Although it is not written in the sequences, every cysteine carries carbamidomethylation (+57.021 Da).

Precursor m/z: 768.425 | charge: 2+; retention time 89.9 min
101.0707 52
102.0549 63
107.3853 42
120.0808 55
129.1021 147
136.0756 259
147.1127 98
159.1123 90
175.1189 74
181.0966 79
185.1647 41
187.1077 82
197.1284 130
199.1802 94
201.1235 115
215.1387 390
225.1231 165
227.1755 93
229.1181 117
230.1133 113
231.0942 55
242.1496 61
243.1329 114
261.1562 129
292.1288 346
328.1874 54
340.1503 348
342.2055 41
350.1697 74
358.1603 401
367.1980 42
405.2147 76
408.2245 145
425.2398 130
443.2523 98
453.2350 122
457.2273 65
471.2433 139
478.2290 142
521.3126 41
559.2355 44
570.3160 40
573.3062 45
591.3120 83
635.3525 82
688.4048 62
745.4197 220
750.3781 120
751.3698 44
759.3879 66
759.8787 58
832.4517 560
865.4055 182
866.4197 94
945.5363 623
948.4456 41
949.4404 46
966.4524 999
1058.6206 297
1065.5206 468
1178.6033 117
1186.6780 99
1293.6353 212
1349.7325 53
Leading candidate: SVYQIISGGTELIR (prob. 0.99)
Modifications: none; Calculated mass: 1534.8355 Da; Cleavages seen: 8 of 13; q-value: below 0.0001; Protein match: Energy-dependent translational throttle protein EttA (ettA, A0A414ZVL0); Position in protein: 414-427; Order not fixed by the main ion series: S1-V2, G9-I13
Assignments:
101.0707	immonium Q
102.0549	immonium E
136.0756	immonium Y
159.1123	a(2)
175.1189	y(1)
187.1077	b(2)
350.1697	b(3)
405.2147	YQI internal
478.2290	b(4)
573.3062	b(5)-H2O
591.3120	b(5)
688.4048	y(6)
745.4197	y(7)
832.4517	y(8)
945.5363	y(9)
1058.6206	y(10)
1186.6780	y(11)
1349.7325	y(12)
Another precursor seems to contribute: ELDLVTDDNLFNK [z=2] - y(1) 147.1127, b(2) 243.1329, y(2) 261.1562, b(3) 358.1603, y(3) 408.2245, b(4) 471.2433, b(5) 570.3160, y(5) 635.3525, y(6) 750.3781, y(7) 865.4055, y(8) 966.4524, y(9) 1065.5206, y(10) 1178.6033, y(11) 1293.6353

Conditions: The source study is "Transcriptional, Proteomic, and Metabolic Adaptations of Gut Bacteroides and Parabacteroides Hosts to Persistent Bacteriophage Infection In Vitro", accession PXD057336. Pellets and lyophilized supernatants were lysed in SDS/TEAB, reduced with DTT, alkylated with IAA and trypsin-digested on S-Trap columns. 1D nanoLC-MS/MS ran on a 75 cm C18 column with a 140 min gradient on an Orbitrap Exploris 480, top-15 DDA. The digestion used trypsin. Acquisition: HCD on Orbitrap Exploris 480.